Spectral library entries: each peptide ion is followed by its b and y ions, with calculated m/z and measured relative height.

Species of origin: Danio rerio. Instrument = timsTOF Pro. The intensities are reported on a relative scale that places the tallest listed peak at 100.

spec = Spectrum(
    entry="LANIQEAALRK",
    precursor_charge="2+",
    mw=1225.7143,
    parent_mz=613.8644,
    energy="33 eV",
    mzs=np.array([299.171, 303.214, 412.255, 416.298, 487.335, 540.314, 558.372, 669.357, 687.415, 740.394, 811.431, 815.473, 928.557, 1042.600, 1080.616, 1113.637]),
    intensities=np.array([71, 8, 32, 11, 36, 17, 40, 5, 100, 7, 12, 88, 23, 24, 5, 4]),
    ion=["b3", "y2", "b4", "y3", "y4", "b5", "y5", "b6", "y6", "b7", "b8", "y7", "y8", "y9", "b10", "y10"]
)

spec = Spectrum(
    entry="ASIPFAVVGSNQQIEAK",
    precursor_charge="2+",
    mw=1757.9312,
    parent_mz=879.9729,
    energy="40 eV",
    mzs=np.array([218.150, 272.160, 347.193, 369.213, 460.277, 516.282, 587.319, 588.335, 686.387, 716.394, 785.456, 830.437, 842.477, 917.469, 929.509, 974.490, 1073.559, 1171.611, 1172.627, 1243.664, 1299.669, 1390.733, 1487.785]),
    intensities=np.array([14, 38, 35, 37, 44, 7, 42, 34, 9, 29, 90, 72, 34, 48, 29, 100, 26, 32, 59, 26, 19, 20, 16]),
    ion=["y2", "b3", "y3", "b4", "y4", "b5", "b6", "y5", "b7", "y6", "b8", "y7", "b9", "y8", "b10", "y9", "y10", "b12", "y11", "y12", "b13", "y13", "y14"]
)

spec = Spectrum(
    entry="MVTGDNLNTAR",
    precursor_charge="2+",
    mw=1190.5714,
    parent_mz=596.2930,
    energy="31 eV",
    mzs=np.array([231.116, 246.156, 332.164, 347.204, 461.247, 504.212, 574.331, 618.255, 688.374, 803.401, 860.422, 946.430, 961.470, 1060.538]),
    intensities=np.array([53, 29, 17, 30, 39, 23, 40, 26, 77, 35, 33, 16, 100, 6]),
    ion=["b2", "y2", "b3", "y3", "y4", "b5", "y5", "b6", "y6", "y7", "y8", "b9", "y9", "y10"]
)